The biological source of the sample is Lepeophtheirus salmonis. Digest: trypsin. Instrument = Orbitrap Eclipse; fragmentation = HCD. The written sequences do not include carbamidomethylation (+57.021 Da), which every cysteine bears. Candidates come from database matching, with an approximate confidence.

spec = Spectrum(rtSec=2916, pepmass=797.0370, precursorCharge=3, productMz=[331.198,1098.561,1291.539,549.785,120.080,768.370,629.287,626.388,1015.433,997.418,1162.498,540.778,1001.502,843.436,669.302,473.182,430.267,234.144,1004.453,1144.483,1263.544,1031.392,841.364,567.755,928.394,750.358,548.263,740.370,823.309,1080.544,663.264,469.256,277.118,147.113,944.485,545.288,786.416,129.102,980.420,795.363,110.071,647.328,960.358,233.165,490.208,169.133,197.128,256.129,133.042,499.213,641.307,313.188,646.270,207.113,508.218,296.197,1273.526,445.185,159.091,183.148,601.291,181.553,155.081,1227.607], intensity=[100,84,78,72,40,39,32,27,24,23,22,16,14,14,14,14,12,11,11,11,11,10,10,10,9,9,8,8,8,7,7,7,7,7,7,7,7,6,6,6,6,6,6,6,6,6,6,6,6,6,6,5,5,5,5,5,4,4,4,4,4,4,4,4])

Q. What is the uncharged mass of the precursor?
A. Result 2388.089 Da; calc: (m/z − 1.00728) × 3.

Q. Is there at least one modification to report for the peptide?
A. Negative.

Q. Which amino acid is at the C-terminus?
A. The residue is lysine (K).

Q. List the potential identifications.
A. FLAHCPDSSFEPGTGCPVVPSK - confident, 99%

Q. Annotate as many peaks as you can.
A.
331.20 y3
1098.56 y11
1291.54 b11
549.79 y11++
120.08 imm F
629.29 b5
626.39 y6
1015.43 b9
997.42 b9-H2O
1162.50 b10
540.78 y11-H2O++
1001.50 y10
843.44 y8
473.18 int PGTGC
430.27 y4
234.14 y2
1144.48 b10-H2O
1263.54 a11
841.36 b7
928.39 b8
1080.54 y11-H2O
663.26 int PDSSFE
469.26 b4
277.12 int FE
147.11 y1
944.49 y9
786.42 y7
129.10 y1-H2O
980.42 b18++
110.07 imm H
233.17 a2
169.13 int PV-CO
197.13 int PV
256.13 int PGT
133.04 imm C(cam)
499.21 b9-H2O++
313.19 y3-H2O
646.27 b11++
508.22 b9++
296.20 int PVV
1273.53 b11-H2O
601.29 a5
155.08 int PG
1227.61 y12

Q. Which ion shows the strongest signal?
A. The m/z 331.198 peak is y3, meaning the last 3 residues (PSK), charge 1+.